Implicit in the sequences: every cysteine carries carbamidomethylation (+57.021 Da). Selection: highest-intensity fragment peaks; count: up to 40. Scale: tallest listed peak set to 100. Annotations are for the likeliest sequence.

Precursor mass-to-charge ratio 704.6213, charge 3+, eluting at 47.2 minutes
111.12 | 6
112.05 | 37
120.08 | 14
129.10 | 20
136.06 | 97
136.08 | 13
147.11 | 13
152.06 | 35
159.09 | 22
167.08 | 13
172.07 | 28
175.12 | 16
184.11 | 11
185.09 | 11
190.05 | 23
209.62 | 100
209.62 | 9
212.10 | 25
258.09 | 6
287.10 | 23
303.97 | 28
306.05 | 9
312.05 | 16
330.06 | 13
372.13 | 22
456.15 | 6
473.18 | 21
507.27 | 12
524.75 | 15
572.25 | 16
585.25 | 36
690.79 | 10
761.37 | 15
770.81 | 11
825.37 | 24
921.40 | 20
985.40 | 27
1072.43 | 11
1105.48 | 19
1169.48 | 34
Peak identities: y1 at 175.12 | y4 at 507.27 | y7 at 825.37 | y8 at 985.40 | y9 at 1072.43 | y10 at 1169.48 | y10²⁺ at 585.25 | y12²⁺ at 690.79 | y13²⁺ at 770.81 | b2 at 172.07 | b3 at 287.10 | b4 at 473.18 | b5 at 572.25 | y7-CH4SO at 761.37 | y8-CH4SO at 921.40 | y10-CH4SO at 1105.48 | b4-NH3 at 456.15 | internal CPN at 372.13 | Imm-F at 120.08 | Imm-W at 159.09
Proposed peptide: NGDWVCPNPSCGNM[Oxidation]NFAR
Est. probability: 99%
Alternatives: -
Chemical formula: C86H126N28O29S3; Calculated monoisotopic mass: 2110.8408 Da; Share of listed intensity explained: 44%; Cleavages seen: 11 of 17; From protein: TAF15 RNA polymerase II, TATA box binding protein (TBP)-associated factor (Taf15, Q8BQ46); Protein positions: 353-370; Observed mass: 2110.842 Da; Order not fixed by the main ion series: N1-G2, P7-N8, G12-M14, N15-A17

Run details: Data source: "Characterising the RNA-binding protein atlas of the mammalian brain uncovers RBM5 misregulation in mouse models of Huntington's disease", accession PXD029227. Species of origin: Mus musculus. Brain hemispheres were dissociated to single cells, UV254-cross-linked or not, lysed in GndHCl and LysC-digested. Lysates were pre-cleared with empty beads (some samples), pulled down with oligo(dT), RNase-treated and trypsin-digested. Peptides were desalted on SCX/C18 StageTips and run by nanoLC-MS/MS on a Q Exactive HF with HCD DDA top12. The sample: material: brain hemisphere dissociated cells; genotype: wild type (R6/2 littermate); treatment: UV cross-linked (254 nm); extract: oligo(dT) pull-down of RNA-bound peptides; method: Q Exactive HF, C18 nanoLC, DDA. Peptides were generated by digestion with trypsin. These are HCD spectra.